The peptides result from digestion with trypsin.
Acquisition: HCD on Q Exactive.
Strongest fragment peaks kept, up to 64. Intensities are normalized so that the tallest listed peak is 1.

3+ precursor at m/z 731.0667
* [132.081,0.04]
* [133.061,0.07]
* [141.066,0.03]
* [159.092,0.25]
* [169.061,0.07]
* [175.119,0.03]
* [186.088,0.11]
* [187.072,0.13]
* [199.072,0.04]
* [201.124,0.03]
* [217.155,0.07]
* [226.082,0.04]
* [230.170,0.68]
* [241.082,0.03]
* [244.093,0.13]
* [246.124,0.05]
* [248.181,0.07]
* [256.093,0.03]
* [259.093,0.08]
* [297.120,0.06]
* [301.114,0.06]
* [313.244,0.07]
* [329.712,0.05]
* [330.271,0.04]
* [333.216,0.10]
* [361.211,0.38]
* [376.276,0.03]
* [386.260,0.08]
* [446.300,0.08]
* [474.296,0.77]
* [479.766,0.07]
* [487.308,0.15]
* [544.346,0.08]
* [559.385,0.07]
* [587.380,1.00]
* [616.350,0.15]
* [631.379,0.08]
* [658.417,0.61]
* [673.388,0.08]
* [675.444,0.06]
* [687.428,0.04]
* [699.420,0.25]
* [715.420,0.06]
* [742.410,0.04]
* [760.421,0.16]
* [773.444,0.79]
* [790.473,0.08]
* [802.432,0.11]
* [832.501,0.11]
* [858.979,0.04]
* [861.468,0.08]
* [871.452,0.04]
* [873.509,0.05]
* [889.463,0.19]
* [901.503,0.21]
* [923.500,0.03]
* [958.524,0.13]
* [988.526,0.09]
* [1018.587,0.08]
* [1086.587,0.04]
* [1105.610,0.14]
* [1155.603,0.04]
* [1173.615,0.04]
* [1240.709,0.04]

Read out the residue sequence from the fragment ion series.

Precursor: m/z 731.0667; charge: 3+; neutral mass: 2190.178 Da.

Beginning at water plus a proton (19.018), read the y ions from the C-terminus:
y2 217.155: +198.137 = possibly V + V
y(n) 832.501: +615.346 = a gap, left open
y(n) 1018.587: +186.086 = W
y(n) 1105.610: +87.023 = S
Taking the last y ion from MH+ leaves 1085.58 = a gap, left open

b ladder, starting at 1.007 for a proton, read from the N-terminus:
b1 361.211: +360.204 = M with the terminal +229.16
b2 474.296: +113.085 = L/I
b3 587.380: +113.084 = L/I
b4 658.417: +71.037 = A
b5 773.444: +115.027 = D
b6 901.503: +128.059 = Q
b7 958.524: +57.021 = G
b8 1086.587: +128.063 = Q
b9 1173.615: +87.028 = S

These singly charged ions give only part of the sequence: [+229.1629]-MLLADQGQSW[615.346 Da][198.137 Da]. Each L may be isoleucine.

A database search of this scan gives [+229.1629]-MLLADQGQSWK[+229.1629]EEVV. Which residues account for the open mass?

615.346 = K[+229.1629]EE (calculated 615.343)
198.137 = VV (calculated 198.137)
The peptide's calculated mass is 2190.176 Da.

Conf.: very high
Assigned peaks: 587.38 b3, 773.44 b5, 474.30 b2, 230.17 whole tag, 658.42 b4, 361.21 b1, 159.09 imm W, 901.50 b6, 760.42 int. SWK[+229.1629]E, 616.35 int. K[+229.1629]EE, 487.31 int. K[+229.1629]E, 1105.61 y7, 187.07 int. AD, 958.52 b7, 244.09 int. DQ, 832.50 y5, 802.43 int. WK[+229.1629]EE, 186.09 int. QG, 333.22 a1, 544.35 int. WK[+229.1629], 673.39 int. WK[+229.1629]E, 446.30 a2, 259.09 int. EE, 631.38 int. SWK[+229.1629], 1018.59 y6, 217.16 y2, 559.39 a3, 301.11 int. DQG, 715.42 int. K[+229.1629]EEV, 873.51 a6, 1086.59 b8, 858.98 b11^2, 1155.60 b9-H2O, 1173.62 b9, 241.08 int. EE-H2O, 923.50 b12^2